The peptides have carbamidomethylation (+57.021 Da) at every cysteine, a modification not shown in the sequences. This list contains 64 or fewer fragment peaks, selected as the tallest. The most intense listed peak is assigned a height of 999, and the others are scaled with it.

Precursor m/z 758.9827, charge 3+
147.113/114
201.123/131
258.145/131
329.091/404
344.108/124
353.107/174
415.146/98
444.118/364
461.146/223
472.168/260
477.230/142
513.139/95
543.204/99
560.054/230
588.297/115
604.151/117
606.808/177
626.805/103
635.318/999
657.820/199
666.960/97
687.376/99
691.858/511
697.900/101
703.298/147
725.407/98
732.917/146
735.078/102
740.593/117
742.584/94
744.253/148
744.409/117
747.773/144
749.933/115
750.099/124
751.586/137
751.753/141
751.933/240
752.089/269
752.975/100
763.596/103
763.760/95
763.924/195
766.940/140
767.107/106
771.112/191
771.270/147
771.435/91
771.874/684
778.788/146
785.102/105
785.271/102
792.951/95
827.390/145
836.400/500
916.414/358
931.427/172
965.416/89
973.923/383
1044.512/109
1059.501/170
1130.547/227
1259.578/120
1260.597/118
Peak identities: 147.113: y1, 201.123: int(IS), 329.091: b3, 444.118: b4, 477.230: y4, 604.151: b5, 606.808: y11++, 626.805: y12-NH3++, 635.318: y12++, 691.858: y13++, 752.975: precursor-H2O+++, 771.874: y14++, 827.390: y15-H2O++, 836.400: y15++, 916.414: y16++, 965.416: y17-NH3++, 973.923: y17++
Ranked matches:
#1 (pyro)-QGCDCECLGGGRISHQSQDK, 0.90
Modified residues: cyclisation to pyroglutamate on the N-terminus; Molecular formula: C87H139N31O35S3; Monoisotopic mass: 2273.9212 Da; Precursor mass error: +2.2 ppm; Species: Homo sapiens; Observed mass: 2273.926 Da; Order not shown by the fragments: Q1-C3, G10-Q16, S17-D19

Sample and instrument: Organism(s): Homo sapiens. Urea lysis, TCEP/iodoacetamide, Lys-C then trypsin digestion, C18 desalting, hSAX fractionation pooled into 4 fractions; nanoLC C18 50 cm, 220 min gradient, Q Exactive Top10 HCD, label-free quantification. The sample: strain: NB4; material: cells; medium: RPMI-1640; method: label-free nanoLC-MS/MS, Q Exactive, Top10 HCD. The enzyme used for digestion was trypsin. Tandem mass spectra were obtained by HCD.